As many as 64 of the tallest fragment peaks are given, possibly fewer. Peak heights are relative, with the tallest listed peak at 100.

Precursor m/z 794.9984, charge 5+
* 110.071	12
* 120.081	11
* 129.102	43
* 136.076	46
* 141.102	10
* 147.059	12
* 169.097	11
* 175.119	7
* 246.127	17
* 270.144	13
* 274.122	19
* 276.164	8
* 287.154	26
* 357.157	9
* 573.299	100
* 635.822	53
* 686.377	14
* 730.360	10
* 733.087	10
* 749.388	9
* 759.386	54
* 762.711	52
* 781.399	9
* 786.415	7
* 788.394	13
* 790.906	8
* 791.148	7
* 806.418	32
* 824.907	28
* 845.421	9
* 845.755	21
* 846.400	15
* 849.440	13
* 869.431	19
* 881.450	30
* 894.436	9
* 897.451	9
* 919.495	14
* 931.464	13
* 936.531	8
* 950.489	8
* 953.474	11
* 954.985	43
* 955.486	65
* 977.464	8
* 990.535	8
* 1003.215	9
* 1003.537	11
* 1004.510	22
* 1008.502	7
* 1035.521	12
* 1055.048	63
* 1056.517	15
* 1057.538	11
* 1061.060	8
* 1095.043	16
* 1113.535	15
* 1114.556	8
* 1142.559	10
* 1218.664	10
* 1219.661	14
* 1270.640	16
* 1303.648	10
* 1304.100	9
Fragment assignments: y1 at 175.119, y2 at 276.164, y5 at 573.299, y5(2+) at 287.154, y6 at 686.377, y7 at 849.440, y8 at 950.489, b21(2+) at 1055.048, y14-H2O(2+) at 781.399, b18-NH3(2+) at 881.450, b22-NH3(2+) at 1095.043, H immonium at 110.071, Y immonium at 136.076
Plausible peptides:
1. GGSTLALGGVLKEYHPPTDSQPWKDTEGVTYLPAETR: 30%
2. GGSTLALGGVLKEYHPPTDSQPWKDTEGVTYIPAETR: 30%
Mass alone cannot separate the I and L versions.

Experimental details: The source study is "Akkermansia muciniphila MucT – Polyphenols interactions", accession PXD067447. Derived from Akkermansia muciniphila ATCC BAA-835. Experimental condition: strain: MucT (ATCC BAA-835); material: cells; medium: basal medium; treatment: vehicle control; time: 12 h. The protein sample was treated with trypsin for digestion. Which instrument and fragmentation? Orbitrap Exploris 480 and HCD.